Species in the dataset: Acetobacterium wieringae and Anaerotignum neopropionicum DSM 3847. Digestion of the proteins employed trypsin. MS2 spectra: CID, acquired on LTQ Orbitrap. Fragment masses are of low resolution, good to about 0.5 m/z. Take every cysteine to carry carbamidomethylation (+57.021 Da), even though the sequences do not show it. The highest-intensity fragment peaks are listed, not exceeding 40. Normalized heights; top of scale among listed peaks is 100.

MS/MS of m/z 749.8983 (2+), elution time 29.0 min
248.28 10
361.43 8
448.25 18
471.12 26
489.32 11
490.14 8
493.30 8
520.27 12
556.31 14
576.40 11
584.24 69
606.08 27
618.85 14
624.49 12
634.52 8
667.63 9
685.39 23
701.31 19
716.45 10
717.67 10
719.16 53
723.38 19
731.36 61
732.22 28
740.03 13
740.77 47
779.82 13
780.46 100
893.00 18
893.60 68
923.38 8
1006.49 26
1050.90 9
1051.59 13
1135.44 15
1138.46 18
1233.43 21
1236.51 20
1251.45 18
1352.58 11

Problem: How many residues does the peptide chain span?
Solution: 13 residues long.

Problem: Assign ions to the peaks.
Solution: {"248.28": "y2 +TK", "448.25": "y4 +SI", "576.40": "y5 +Q", "723.38": "y6 +M[+15.9949]", "780.46": "y7 +G", "893.60": "y8 +I", "1006.49": "y9 +I", "1135.44": "y10 +E", "1236.51": "y11 +T", "618.85": "y11++", "493.30": "b4", "606.08": "b5 +I", "719.16": "b6 +I", "923.38": "b8 +GM[+15.9949]", "1051.59": "b9 +Q", "1138.46": "b10 +S", "1251.45": "b11 +I", "1352.58": "b12 +T", "701.31": "b6-H2O", "1233.43": "b11-H2O", "740.77": "prec-H2O++"}

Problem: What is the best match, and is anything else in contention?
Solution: YVTEIIGM[+15.9949]QSITK (almost certain)

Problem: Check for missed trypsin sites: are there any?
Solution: Missed sites: 0.

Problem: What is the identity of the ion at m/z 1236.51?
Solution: That peak, m/z 1236.51, is y11: the last 11 residues (TEIIGMQSITK), charge 1+.